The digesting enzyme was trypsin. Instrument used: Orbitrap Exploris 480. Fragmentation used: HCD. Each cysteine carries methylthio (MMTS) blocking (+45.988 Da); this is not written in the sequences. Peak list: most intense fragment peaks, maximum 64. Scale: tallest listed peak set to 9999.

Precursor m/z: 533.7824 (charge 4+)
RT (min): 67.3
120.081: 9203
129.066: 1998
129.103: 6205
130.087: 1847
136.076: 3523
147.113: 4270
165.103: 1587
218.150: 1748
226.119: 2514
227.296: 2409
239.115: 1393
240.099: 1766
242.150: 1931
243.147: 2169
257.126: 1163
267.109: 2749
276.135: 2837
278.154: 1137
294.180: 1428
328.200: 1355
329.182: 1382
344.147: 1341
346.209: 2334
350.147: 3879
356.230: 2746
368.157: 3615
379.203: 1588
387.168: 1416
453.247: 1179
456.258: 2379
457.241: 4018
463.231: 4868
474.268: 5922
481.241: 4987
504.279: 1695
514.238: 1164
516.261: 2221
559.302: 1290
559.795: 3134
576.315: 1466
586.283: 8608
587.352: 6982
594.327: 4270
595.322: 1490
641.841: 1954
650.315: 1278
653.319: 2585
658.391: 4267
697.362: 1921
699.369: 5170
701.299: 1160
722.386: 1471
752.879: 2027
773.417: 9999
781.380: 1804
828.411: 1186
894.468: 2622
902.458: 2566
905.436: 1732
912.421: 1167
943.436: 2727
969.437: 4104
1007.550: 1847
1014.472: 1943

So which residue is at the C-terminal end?
Lysine [K].

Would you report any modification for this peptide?
No.

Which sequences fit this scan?
EHTIIQQFQLLQHHTMK
Probability: 99%

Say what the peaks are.
120.081  immonium F
129.103  y1-H2O
481.241  b4
463.231  b4-H2O
147.113  y1
594.327  b5
350.147  b3-H2O
368.157  b3
559.795  y9-NH3++
267.109  b2
894.468  y7
653.319  y5
516.261  y4
641.841  y10++
697.362  y11-NH3++
130.087  y1-NH3
1007.550  y8
781.380  y6
504.279  y8++
379.203  y3
722.386  b6
576.315  b5-H2O
239.115  a2
559.302  y9-H2O++
453.247  a4
278.154  y2

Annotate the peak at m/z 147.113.
m/z 147.113, ion y1, the last residue (K), charge 1+.

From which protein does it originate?
Bms1-type G domain-containing protein (AXX17_At1g06360, A0A178WK84), residues 1108 to 1124 (shared; other genes: 4).

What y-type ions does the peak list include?
y1, y2, y3, y4, y5, y6, y7, y8 and y10.

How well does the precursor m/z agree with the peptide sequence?
With a calculated m/z of 533.7822, the error comes to +0.4 ppm.